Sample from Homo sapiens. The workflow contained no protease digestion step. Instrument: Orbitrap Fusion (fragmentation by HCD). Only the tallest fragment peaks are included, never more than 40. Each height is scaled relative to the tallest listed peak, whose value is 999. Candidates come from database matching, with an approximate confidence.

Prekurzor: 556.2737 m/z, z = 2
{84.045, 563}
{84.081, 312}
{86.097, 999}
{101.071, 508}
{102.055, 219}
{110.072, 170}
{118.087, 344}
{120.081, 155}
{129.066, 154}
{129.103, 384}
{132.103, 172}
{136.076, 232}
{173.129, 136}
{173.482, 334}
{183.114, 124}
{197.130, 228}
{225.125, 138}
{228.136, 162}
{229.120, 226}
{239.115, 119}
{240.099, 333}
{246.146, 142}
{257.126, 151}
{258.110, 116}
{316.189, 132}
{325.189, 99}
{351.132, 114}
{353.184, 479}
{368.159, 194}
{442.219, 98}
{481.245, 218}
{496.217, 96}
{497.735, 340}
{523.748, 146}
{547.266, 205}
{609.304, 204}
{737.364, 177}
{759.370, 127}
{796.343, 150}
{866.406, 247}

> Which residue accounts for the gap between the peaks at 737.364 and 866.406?
Measured gap 129.042 versus residue mass 129.043: a match to glutamate (E).

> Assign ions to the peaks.
118.087 is y1 | 246.146 is y2 | 759.370 is y6 | 225.125 is b2 | 353.184 is b3 | 481.245 is b4 | 609.304 is b5 | 737.364 is b6 | 866.406 is b7 | 228.136 is y2-H2O | 229.120 is y2-NH3 | 84.045 is a1 | 197.130 is a2 | 325.189 is a3 | 547.266 is p-H2O(2+) | 240.099 is internal-QE-H2O | 257.126 is internal-QQ | 258.110 is internal-QE | 86.097 is imm L/I | 101.071 is imm Q | 102.055 is imm E

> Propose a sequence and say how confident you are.
  (pyro)-QLQQQQEQV, probability 99%

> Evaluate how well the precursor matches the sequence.
The expected m/z is 556.2726, making the error +2.1 ppm.

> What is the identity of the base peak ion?
What appears at m/z 86.097 is imm L/I, namely the immonium ion of leucine or isoleucine.

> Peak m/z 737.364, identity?
Assignment for m/z 737.364: b6, i.e. the first 6 residues (QLQQQQ), charge 1+.

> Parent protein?
Transcription factor AP-4 (TFAP4, Q01664), residues 196 to 204.